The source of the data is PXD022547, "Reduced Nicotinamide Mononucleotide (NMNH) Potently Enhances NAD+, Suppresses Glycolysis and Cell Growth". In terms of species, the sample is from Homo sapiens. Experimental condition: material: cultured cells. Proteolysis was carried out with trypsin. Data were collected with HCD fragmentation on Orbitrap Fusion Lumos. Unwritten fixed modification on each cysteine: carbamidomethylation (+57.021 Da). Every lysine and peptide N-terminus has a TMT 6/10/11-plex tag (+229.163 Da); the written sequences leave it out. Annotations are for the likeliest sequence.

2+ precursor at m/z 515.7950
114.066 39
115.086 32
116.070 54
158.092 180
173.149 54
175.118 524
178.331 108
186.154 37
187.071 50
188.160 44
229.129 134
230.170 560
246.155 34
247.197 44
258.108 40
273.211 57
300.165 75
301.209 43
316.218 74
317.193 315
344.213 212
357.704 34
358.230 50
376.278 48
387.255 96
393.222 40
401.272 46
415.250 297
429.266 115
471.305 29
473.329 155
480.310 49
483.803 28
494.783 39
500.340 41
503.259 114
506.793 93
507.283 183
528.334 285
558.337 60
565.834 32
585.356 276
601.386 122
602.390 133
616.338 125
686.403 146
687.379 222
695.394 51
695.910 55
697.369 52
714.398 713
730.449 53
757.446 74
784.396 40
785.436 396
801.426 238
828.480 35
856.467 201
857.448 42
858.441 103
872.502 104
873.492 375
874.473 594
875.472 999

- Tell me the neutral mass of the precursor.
  1029.575 Da. Working: subtract the proton mass 1.00728 from the m/z, then multiply by 2.

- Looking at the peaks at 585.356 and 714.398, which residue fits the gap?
  Spacing 129.042 -> glutamate (E), residue mass 129.043.

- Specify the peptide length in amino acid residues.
  A total of 8 residues.

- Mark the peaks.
  175.12 is y1; 246.16 is y2; 317.19 is y3; 503.26 is y5; 616.34 is y6; 687.38 is y7; 344.21 is b1; 415.25 is b2; 528.33 is b3; 585.36 is b4; 714.40 is b5; 785.44 is b6; 856.47 is b7; 158.09 is y1-NH3; 229.13 is y2-NH3; 300.17 is y3-NH3; 697.37 is b5-NH3; 316.22 is a1; 387.26 is a2; 500.34 is a3; 686.40 is a5; 757.45 is a6; 828.48 is a7; 506.79 is precursor-H2O++; 507.28 is precursor-NH3++; 187.07 is GE internal; 258.11 is GEA internal; 230.17 is tag ion

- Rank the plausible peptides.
  NALGEAAR
Match confidence: confident